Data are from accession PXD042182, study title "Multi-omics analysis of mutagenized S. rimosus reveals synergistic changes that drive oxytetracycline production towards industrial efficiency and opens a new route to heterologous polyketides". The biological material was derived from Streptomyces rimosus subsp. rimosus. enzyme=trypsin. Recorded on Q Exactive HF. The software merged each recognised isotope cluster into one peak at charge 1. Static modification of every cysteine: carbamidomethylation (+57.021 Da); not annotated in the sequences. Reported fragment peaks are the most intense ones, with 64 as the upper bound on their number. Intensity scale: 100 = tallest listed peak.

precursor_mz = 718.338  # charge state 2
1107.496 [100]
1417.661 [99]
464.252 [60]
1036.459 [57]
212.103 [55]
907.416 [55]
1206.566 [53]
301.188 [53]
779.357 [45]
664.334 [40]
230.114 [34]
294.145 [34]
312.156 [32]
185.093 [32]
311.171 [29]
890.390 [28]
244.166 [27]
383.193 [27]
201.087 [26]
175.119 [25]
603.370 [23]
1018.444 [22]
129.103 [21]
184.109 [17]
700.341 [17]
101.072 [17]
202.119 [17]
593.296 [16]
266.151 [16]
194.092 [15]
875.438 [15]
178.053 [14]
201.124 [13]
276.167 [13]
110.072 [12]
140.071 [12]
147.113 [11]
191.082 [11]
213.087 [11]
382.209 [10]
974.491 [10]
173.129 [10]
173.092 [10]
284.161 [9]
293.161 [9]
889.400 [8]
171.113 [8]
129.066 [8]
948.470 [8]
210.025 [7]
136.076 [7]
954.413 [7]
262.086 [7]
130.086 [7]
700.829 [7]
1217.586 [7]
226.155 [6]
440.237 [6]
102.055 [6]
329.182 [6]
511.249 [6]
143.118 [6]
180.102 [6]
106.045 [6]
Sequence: QTVAEQDAEYGPK [0.99]
Chemical formula: C61H94N16O24
Calculated monoisotopic mass: 1434.6627 Da
Intensity explained: 69%
Bond coverage: 11 of 12
From protein: Adenosine 5'-phosphosulfate reductase (cysH, A0ABY3YWK3)
Organism: Streptomyces rimosus
Measured neutral mass: 1434.661 Da
Stretches of unproven order: Q1-T2
What each peak is: y10 at 1107.496 | y4 at 464.252 | y9 at 1036.459 | b2-18 at 212.103 | y8 at 907.416 | y11 at 1206.566 | y3 at 301.188 | y7 at 779.357 | y6 at 664.334 | b2 at 230.114 | b3-17 at 312.156 | b3-18 at 311.171 | y8-17 at 890.390 | y2 at 244.166 | b4-17 at 383.193 | int AE at 201.087 | y9-18 at 1018.444 | y1-18 at 129.103 | a1 at 101.072 | a2 at 202.119 | y5 at 593.296 | int TV at 201.124 | y1 at 147.113 | b2-17 at 213.087 | b4-18 at 382.209 | int TV-28 at 173.129 | int AE-28 at 173.092 | y3-17 at 284.161 | y8-18 at 889.400 | int VA at 171.113 | Y immonium at 136.076 | b9-18 at 954.413 | y1-17 at 130.086 | y2-18 at 226.155 | E immonium at 102.055 | b3 at 329.182 | b5-18 at 511.249 | int VA-28 at 143.118